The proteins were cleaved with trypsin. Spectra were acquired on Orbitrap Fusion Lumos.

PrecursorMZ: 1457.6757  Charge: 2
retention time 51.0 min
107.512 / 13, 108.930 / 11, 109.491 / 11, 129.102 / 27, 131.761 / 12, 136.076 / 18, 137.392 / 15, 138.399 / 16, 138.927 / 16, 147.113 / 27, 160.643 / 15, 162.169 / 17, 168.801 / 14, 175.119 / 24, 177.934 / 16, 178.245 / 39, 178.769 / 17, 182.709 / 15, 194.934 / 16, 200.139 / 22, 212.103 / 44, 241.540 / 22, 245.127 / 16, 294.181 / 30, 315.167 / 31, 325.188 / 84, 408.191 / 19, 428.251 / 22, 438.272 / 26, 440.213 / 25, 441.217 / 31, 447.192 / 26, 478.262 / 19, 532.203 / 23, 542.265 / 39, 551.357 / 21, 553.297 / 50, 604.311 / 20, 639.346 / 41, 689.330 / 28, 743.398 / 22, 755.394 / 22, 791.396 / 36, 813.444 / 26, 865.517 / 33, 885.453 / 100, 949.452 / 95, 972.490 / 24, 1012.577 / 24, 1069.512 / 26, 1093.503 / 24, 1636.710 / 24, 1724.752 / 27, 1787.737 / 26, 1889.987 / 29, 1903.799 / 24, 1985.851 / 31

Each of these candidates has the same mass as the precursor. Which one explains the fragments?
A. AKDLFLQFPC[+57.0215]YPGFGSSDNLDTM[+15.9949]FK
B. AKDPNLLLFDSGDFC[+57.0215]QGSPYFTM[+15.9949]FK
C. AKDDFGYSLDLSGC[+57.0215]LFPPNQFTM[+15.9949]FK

Best fit: B
Series b and y, matched ions: 7 for A, 13 for B and 7 for C.

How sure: 0.99
Annotated peaks:
- 129.102: y1-H2O
- 136.076: immonium Y
- 147.113: y1
- 200.139: b2
- 294.181: y2
- 315.167: b3
- 325.188: int. PNL
- 408.191: int. PYF
- 438.272: int. PNLL
- 440.213: int. DPNL
- 441.217: y3
- 542.265: y4
- 551.357: int. PNLLL
- 639.346: b6
- 689.330: y5
- 865.517: b8
- 885.453: y7-CH4SO
- 949.452: y7
- 1012.577: b9
- 1093.503: y9
- 1636.710: y14-CH4SO
- 1787.737: y15
- 1985.851: y17-CH4SO